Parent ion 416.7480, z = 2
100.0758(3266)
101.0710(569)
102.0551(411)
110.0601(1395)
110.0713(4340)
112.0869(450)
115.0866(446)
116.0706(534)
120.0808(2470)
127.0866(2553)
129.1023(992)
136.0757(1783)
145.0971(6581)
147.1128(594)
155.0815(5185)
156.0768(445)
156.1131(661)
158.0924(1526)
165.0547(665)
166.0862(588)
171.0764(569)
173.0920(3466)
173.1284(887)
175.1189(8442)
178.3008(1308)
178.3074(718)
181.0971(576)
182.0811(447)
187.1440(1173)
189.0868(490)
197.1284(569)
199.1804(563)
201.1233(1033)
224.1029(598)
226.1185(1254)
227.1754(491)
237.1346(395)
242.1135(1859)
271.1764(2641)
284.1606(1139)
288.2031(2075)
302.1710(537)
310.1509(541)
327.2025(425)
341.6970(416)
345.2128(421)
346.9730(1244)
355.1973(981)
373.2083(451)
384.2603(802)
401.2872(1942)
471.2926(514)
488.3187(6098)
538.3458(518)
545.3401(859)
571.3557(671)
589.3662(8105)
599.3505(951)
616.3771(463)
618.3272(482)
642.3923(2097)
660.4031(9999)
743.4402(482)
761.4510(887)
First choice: ATATSLLR (99%)
Mods: none
Monoisotopic mass: 831.4814 Da
Share of listed intensity explained: 65%
Bond coverage: 7 of 7
Source protein: Microtubule-actin cross-linking factor 1 (O3P69_011965, A0AAW0SK90)
Protein's organism: Scylla paramamosain
Order taken from the database: none
Marked peaks:
660.4031	y6
175.1189	y1
589.3662	y5
145.0971	a2
488.3187	y4
155.0815	b2-H2O
173.0920	b2
271.1764	y2-NH3
642.3923	y6-H2O
288.2031	y2
401.2872	y3
158.0924	y1-NH3
226.1185	b3-H2O
284.1606	internal-TSL-H2O
201.1233	internal-SL
173.1284	internal-SL-CO
761.4510	y7
384.2603	y3-NH3
571.3557	y5-H2O
171.0764	internal-TS-H2O
199.1804	internal-LL-CO
302.1710	internal-TSL
471.2926	y4-NH3
227.1754	internal-LL
189.0868	internal-TS
743.4402	y7-H2O
373.2083	internal-ATSL
112.0869	imm. R-NH3

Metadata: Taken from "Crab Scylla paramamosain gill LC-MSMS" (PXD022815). Sample source (organism): Scylla paramamosain. enzyme=trypsin. Instrument and fragmentation method: Orbitrap Fusion Lumos, HCD.